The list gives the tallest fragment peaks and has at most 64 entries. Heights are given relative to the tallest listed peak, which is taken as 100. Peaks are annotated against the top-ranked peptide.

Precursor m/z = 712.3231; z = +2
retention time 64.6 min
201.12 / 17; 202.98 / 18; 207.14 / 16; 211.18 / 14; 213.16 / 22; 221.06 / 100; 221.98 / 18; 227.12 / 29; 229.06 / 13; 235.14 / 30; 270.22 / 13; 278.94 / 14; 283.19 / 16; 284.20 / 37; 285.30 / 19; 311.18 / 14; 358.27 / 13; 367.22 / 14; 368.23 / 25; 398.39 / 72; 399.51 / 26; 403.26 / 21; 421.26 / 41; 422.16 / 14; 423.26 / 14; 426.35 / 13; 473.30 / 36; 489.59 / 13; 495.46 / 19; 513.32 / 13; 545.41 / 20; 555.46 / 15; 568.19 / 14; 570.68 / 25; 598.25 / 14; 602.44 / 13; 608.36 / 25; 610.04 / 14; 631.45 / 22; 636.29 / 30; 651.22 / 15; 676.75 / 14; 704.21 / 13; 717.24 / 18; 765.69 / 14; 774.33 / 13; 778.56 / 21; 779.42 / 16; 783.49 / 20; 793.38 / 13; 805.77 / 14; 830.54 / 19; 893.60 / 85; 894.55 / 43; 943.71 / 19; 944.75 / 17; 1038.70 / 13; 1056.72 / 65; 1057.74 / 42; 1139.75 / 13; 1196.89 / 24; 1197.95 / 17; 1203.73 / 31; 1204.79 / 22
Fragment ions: y2 at 221.06 | b7 at 893.60 | b8 at 1056.72 | b7 iso1 at 894.55 | b8 iso1 at 1057.74 | b3 at 421.26 | b9 at 1203.73 | y3 at 368.23 | b5 at 631.45 | b9 iso1 at 1204.79 | b3-18 at 403.26 | b6 at 778.56 | b3 iso1 at 422.16 | y6 at 793.38 | b8-18 at 1038.70 | y4-18 at 513.32
Ranking:
1) KYEPLFDYFSD (0.98)
PTMs: none | Formula: C69H90N12O21 | Calculated mass: 1422.6343 Da | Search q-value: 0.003 | Termini: one end was not made by the enzyme

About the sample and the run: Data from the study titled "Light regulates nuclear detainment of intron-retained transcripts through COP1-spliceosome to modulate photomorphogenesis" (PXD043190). Sample source (organism): Arabidopsis thaliana. Conditions of this sample: genotype: DCS4 overexpression (Flag tag); treatment: immunoprecipitation bait DCS4 (Flag tag). Digestion enzyme: trypsin. Recorded with HCD fragmentation (instrument: Orbitrap Fusion). The fragment scans are low resolution (about ±0.5 m/z).